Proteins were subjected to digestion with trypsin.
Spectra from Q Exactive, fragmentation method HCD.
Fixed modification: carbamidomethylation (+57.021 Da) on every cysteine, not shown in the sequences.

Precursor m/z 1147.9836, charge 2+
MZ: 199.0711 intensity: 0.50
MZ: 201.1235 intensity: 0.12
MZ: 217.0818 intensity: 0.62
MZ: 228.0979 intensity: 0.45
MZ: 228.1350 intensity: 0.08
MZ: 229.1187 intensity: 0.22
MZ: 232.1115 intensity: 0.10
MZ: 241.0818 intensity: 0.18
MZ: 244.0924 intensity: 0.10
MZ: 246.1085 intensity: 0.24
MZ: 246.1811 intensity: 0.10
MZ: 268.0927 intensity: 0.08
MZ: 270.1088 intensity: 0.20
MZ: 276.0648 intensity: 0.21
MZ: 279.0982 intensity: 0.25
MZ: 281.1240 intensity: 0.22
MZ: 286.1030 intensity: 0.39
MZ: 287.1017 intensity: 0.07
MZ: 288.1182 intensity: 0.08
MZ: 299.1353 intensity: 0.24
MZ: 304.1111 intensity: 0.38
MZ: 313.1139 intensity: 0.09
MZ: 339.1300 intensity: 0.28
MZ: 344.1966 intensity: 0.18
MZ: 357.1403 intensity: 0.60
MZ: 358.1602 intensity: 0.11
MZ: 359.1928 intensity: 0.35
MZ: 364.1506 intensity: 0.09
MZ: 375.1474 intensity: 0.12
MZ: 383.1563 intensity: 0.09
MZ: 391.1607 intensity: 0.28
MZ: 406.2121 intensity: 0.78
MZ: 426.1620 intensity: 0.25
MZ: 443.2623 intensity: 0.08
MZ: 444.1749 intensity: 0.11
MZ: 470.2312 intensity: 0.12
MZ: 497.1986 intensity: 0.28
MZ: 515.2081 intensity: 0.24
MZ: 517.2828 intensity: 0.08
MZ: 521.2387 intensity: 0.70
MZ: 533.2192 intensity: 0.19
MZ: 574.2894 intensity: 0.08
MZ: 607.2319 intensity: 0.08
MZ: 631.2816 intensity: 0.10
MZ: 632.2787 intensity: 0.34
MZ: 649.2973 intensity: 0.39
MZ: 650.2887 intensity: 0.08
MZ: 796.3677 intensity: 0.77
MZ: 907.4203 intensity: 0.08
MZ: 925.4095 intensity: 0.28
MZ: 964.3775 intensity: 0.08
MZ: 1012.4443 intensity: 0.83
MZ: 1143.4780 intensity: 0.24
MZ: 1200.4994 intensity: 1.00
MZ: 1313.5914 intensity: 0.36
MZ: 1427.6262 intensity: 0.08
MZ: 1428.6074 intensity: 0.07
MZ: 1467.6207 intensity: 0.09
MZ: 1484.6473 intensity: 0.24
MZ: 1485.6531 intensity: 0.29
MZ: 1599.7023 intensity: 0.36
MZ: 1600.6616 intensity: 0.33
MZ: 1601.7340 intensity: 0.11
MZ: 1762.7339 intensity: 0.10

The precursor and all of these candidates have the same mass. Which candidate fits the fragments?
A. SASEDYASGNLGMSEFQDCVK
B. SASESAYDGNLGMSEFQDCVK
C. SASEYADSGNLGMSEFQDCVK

The answer is B.

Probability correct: 99%
Interpreted peaks:
- 1200.50: y10
- 1012.44: y8
- 406.21: y3
- 796.37: y6
- 521.24: y4
- 217.08: SE internal
- 357.14: b4-H2O
- 199.07: SE-H2O internal
- 228.10: b3-H2O
- 286.10: SES-H2O internal
- 649.30: y5
- 304.11: SES internal
- 1313.59: y11
- 632.28: y5-NH3
- 1485.65: y13 iso1
- 925.41: y7
- 391.16: FQD internal
- 279.10: YD internal
- 1484.65: y13
- 1143.48: y9
- 515.21: b6-H2O
- 246.11: b3
- 276.06: DC internal
- 270.11: ASE-H2O internal
- 533.22: b6
- 375.15: b4
- 444.17: b5-H2O
- 246.18: y2
- 1762.73: y15
- 631.28: y5-H2O
- 244.09: QD internal
- 364.15: SEF internal
- 1467.62: y13-NH3
- 1427.63: y12
- 228.14: NL internal
- 288.12: ASE internal
- 964.38: b10-H2O